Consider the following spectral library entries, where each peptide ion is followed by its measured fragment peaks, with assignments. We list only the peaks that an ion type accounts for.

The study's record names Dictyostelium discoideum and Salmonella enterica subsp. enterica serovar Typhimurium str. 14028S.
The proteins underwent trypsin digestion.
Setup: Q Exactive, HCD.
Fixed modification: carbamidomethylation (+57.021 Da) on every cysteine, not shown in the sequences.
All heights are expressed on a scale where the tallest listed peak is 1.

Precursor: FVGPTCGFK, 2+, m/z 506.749
(120.081,1.000) (immonium F)
(127.086,0.045) (int(GP-28))
(129.102,0.202) (y_1-18)
(130.086,0.092) (y_1-17)
(147.112,0.148) (y_1)
(155.081,0.055) (int(GP))
(219.148,0.708) (a_2)
(247.143,0.098) (b_2)
(351.202,0.043) (y_3)
(355.167,0.021) (y_6(2+))
(383.680,0.021) (y_7(2+))
(511.230,0.073) (y_4)
(612.278,0.056) (y_5)
(701.304,0.047) (b_7-18)
(709.331,0.086) (y_6)
(766.351,0.702) (y_7)
(865.414,0.059) (y_8)
Estimated probability: 99%

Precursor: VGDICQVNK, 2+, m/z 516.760
(101.071,0.430) (immonium Q)
(129.102,0.766) (a_2)
(130.086,0.223) (y_1-17)
(147.112,0.372) (y_1)
(157.097,0.333) (b_2)
(244.130,0.121) (a_3)
(261.155,0.447) (y_2)
(272.124,0.648) (b_3)
(360.223,0.195) (y_3)
(388.163,0.161) (int(CQV))
(471.257,0.127) (y_4-17)
(488.281,0.109) (y_4)
(648.311,0.694) (y_5)
(761.396,0.352) (y_6)
(876.419,0.266) (y_7)
(933.445,1.000) (y_8)
Estimated probability: 99%

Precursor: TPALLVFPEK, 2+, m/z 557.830
(120.081,0.708) (immonium F)
(129.102,0.387) (y_1-18)
(130.086,0.238) (y_1-17)
(141.102,0.329) (int(PA-28))
(147.113,0.423) (y_1)
(157.133,0.068) (int(AL-28))
(169.096,0.528) (int(PA))
(171.112,0.445) (a_2)
(181.097,0.088) (b_2-18)
(185.128,0.066) (int(AL))
(199.107,0.510) (b_2)
(199.180,0.065) (int(LL-28))
(227.102,0.226) (int(PE))
(227.174,0.059) (int(LL))
(252.133,0.076) (b_3-18)
(258.145,0.080) (y_2-18)
(270.144,0.605) (b_3)
(282.179,0.272) (int(PAL))
(355.194,0.071) (y_3-18)
(373.207,1.000) (y_3)
(383.227,0.185) (b_4)
(494.332,0.069) (int(PALLV))
(496.307,0.073) (b_5)
(507.299,0.320) (y_9(2+))
(520.276,0.438) (y_4)
(619.346,0.348) (y_5)
(732.431,0.359) (y_6)
(845.514,0.406) (y_7)
(916.546,0.378) (y_8)
Estimated probability: 99%